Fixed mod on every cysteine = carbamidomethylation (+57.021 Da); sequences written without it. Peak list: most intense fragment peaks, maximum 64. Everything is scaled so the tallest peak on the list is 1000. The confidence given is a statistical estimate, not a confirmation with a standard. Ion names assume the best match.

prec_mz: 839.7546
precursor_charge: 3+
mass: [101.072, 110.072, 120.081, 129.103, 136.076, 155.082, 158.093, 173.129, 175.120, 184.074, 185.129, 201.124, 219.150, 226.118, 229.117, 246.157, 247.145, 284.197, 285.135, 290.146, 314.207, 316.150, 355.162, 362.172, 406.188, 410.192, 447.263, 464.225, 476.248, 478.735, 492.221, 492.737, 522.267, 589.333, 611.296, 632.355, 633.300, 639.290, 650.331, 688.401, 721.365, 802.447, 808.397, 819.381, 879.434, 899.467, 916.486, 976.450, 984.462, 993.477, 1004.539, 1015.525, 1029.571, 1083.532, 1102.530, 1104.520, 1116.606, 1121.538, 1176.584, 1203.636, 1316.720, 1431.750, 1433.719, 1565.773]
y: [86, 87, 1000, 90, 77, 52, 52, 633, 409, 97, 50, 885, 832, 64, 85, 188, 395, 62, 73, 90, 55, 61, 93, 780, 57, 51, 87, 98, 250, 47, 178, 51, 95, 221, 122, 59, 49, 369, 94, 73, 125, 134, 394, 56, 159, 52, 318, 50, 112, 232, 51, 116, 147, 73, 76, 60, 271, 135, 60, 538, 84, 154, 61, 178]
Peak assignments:
175.120,y1+ +R
246.157,y2+ +A
522.267,y4+ +FE
650.331,y5+ +Q
721.365,y6+ +A
808.397,y7+ +S
879.434,y8+ +A
993.477,y9+ +N
1121.538,y10+ +Q
1565.773,y14+
1102.530,y20++
201.124,b2+ +SL
314.207,b3+ +I
158.093,y1-NH3+
633.300,y5-NH3+
976.450,y9-NH3+
1104.520,y10-NH3+
173.129,a2+
155.082,int PG
219.150,int FV-CO
226.118,int PGA
247.145,int FV
285.135,int HF
355.162,int PGAE
476.248,int TFVQ
492.221,int PGAEH
639.290,int PGAEHF
101.072,Q immonium
110.072,H immonium
120.081,F immonium
Interpretation: SLIPGAEHFPTFVQNASAQFEAR
Estimated confidence: 99%
Close rivals: nothing close
Modified residues: none
Monoisotopic mass: 2516.2448 Da
Precursor neutral mass: 2516.242 Da
Residues whose order the peaks leave open: S1-L2, P4-F9, P10-V13, F20-E21

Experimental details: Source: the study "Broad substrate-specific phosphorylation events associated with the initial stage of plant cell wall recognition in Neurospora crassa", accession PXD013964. Source organism: Neurospora crassa. Experimental condition: strain: FGSC 2489; genotype: wild type; medium: Vogel's salts, pre-grown on 2% sucrose; treatment: D-xylose; dose: 2 mM; time: 2 minute. The peptides come from proteins digested with trypsin. Recorded on Q Exactive.